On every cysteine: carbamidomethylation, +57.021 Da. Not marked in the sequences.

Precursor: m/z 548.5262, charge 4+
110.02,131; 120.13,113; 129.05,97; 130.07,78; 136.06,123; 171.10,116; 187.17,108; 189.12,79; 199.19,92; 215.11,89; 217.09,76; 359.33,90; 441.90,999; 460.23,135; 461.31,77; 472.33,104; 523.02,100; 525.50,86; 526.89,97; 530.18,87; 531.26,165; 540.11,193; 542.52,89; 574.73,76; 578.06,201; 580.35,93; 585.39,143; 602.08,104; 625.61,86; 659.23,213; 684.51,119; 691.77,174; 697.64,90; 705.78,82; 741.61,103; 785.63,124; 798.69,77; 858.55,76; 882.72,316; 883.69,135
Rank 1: TDTAAHLAYLLYHNFPSEK
ID confidence: confident
PTMs: none
Precursor mass error: +0.5 ppm
Matched intensity: 29%
Backbone bonds with an ion: 5 of 18
Organism: Toxoplasma gondii
Measured neutral mass: 2190.076 Da
Interpreted peaks: 110.02 imm. H | 120.13 imm. F | 129.05 y1-H2O | 136.06 imm. Y | 189.12 a2 | 217.09 b2 | 460.23 y4 or b5 | 578.06 b15+++ or y14+++ | 625.61 y16+++ | 659.23 y17+++ | 697.64 y18+++ or y11-NH3++ | 705.78 y11++ | 741.61 y12++ | 858.55 y7

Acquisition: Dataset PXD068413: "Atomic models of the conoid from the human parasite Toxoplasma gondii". Taxon: Toxoplasma gondii. Proteins were digested with trypsin. Tandem mass spectra were obtained on Orbitrap Eclipse. Fragments were measured at unit resolution, so match them within 0.5 m/z.